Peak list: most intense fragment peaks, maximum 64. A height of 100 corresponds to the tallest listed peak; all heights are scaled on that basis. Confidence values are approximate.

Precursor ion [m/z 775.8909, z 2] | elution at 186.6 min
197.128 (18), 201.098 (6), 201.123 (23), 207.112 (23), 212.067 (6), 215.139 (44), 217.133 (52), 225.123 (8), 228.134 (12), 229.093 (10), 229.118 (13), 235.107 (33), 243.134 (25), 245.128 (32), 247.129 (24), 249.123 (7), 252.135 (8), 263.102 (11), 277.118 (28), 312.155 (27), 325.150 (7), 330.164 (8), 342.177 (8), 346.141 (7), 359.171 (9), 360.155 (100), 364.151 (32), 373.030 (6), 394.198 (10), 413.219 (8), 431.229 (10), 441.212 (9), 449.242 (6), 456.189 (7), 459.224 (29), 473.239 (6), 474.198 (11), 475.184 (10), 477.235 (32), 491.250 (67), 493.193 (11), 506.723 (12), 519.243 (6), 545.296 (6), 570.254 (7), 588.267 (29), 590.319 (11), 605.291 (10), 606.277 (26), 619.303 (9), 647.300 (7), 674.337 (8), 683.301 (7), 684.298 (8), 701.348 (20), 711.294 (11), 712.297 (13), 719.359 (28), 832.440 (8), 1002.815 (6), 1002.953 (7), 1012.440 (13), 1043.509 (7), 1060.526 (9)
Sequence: ELSFEIINNPFDL
Estimated confidence: firm
Not ruled out: nothing close
Molecular formula: C72H107N15O23
Monoisotopic mass: 1549.7664 Da
Mass error: +0.5 ppm
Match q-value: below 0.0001
Stretches of unproven order: E1-L2, D12-L13
Peak identities:
197.128 18 n/a
201.098 6 NN-CO internal
201.123 23 LS internal
207.112 23 SF-CO internal
212.067 6 n/a
215.139 44 a2+
217.133 52 PF-CO internal
225.123 8 b2-H2O+
228.134 12 IN internal
229.093 10 NN internal
229.118 13 y2-H2O+
235.107 33 SF internal
243.134 25 b2+
245.128 32 PF internal
247.129 24 y2+
249.123 7 FE-CO internal
252.135 8 n/a
263.102 11 FD internal
277.118 28 FE internal
312.155 27 b3-H2O+
325.150 7 n/a
330.164 8 b3+
342.177 8 INN internal
346.141 7 SFE-H2O internal
359.171 9 NPF internal
360.155 100 PFD internal
364.151 32 SFE internal
373.030 6 n/a
394.198 10 y3+
413.219 8 n/a
431.229 10 n/a
441.212 9 n/a
449.242 6 a4+
456.189 7 n/a
459.224 29 b4-H2O+
473.239 6 y4-H2O+
474.198 11 NPFD internal
475.184 10 n/a
477.235 32 b4+
491.250 67 y4+
493.193 11 n/a
506.723 12 n/a
519.243 6 n/a
545.296 6 n/a
570.254 7 n/a
588.267 29 b5-H2O+
590.319 11 n/a
605.291 10 y5+
606.277 26 b5+
619.303 9 n/a
647.300 7 n/a
674.337 8 n/a
683.301 7 n/a
684.298 8 n/a
701.348 20 b6-H2O+
711.294 11 n/a
712.297 13 n/a
719.359 28 b6+
832.440 8 b7+
1002.815 6 n/a
1002.953 7 n/a
1012.440 13 n/a
1043.509 7 b9-NH3+
1060.526 9 b9+

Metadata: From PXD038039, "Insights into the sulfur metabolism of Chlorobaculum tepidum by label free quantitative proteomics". Biological source: Chlorobaculum tepidum TLS. For digestion, trypsin was used. Fragmentation technique: HCD.